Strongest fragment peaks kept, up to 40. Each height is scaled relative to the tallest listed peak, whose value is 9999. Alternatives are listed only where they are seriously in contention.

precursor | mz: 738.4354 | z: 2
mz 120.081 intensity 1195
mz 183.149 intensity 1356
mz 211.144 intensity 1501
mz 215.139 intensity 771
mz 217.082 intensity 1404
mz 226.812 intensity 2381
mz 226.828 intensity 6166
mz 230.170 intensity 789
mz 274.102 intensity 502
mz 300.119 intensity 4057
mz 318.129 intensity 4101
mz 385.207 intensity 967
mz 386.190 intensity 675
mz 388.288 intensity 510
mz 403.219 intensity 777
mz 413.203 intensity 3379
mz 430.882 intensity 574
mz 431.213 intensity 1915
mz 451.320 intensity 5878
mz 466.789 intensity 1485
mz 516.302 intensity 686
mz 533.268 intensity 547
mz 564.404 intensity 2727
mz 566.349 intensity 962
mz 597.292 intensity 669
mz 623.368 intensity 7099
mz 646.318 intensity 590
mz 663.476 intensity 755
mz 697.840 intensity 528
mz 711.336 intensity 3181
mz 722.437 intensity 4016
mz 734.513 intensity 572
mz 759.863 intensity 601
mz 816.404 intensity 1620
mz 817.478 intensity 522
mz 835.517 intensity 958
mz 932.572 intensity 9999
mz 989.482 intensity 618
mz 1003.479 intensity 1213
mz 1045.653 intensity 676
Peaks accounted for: y1 at 451.32, y2 at 566.35, y3 at 623.37, y4 at 722.44, y5 at 835.52, y6 at 932.57, y6++ at 466.79, y7 at 1045.65, b2 at 217.08, b3 at 318.13, b4 at 431.21, b3-H2O at 300.12, b4-H2O at 413.20, a4 at 403.22, internal-LP-CO at 183.15, internal-LP at 211.14, internal-TL at 215.14, internal-LVGD at 385.21
Interpretation: SETLLPLVGDK(+304.21) 99%
Elemental formula: C60[13C]7H115N13[15N]2O21
Calculated monoisotopic mass: 1474.8568 Da
Mass error: -0.3 ppm
Bond coverage: 9 of 10
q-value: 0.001
Neutral mass: 1474.856 Da
Order taken from the database: S1-E2

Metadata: The enzyme used for digestion was trypsin. Tandem mass spectra were obtained on Orbitrap Fusion Lumos.